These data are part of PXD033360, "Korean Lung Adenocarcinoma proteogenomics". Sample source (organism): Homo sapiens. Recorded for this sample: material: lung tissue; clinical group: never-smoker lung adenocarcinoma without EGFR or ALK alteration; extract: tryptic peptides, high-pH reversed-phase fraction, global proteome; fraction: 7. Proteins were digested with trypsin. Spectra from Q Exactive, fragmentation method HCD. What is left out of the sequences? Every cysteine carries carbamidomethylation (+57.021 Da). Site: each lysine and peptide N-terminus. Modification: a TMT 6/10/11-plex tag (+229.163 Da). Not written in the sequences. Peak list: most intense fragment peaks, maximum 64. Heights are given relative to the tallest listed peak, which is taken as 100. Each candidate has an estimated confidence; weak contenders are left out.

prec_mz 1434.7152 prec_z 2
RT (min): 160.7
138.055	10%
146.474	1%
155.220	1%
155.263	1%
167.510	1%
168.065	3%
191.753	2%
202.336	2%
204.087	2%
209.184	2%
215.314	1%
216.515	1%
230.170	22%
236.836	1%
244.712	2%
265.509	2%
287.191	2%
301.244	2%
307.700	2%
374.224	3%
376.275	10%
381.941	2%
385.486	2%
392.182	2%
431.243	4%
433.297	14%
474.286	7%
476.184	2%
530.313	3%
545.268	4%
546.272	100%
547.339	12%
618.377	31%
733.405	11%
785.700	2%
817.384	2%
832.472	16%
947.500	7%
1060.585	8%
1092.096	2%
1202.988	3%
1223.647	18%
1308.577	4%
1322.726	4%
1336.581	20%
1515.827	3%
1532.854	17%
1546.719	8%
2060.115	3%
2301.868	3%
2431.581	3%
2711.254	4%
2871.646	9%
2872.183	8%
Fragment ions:
376.28	y1 +K
433.30	y2 +G
547.34	y3 +N
618.38	y4 +A
733.41	y5 +D
832.47	y6 +V
947.50	y7 +D
1060.59	y8 +L
1223.65	y9 +Y
1322.73	y10 +V
1532.85	y12 +PL
287.19	b1 +G
374.22	b2 +S
431.24	b3 +G
546.27	b4 +D
817.38	b7 +PSS
1336.58	b13
1546.72	b15 +PL
530.31	y3-NH3
1515.83	y12-NH3
392.18	internal-YLD
230.17	intact tag
Hits: {"GSGDPSSSSSSGNPLVYLDVDANGK": "99%"}
PTMs: only the fixed ones | Chemical formula: C115[13C]8H196N30[15N]2O46 | Monoisotopic mass: 2867.4191 Da | Mass error: -1.1 ppm | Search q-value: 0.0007 | Protein: Peptidyl-prolyl cis-trans isomerase F, mitochondrial (PPIF, P30405) | Protein positions: 33-57 | Protein's organism: Homo sapiens | Residues whose order the peaks leave open: P5-S7, S8-N13, P14-L15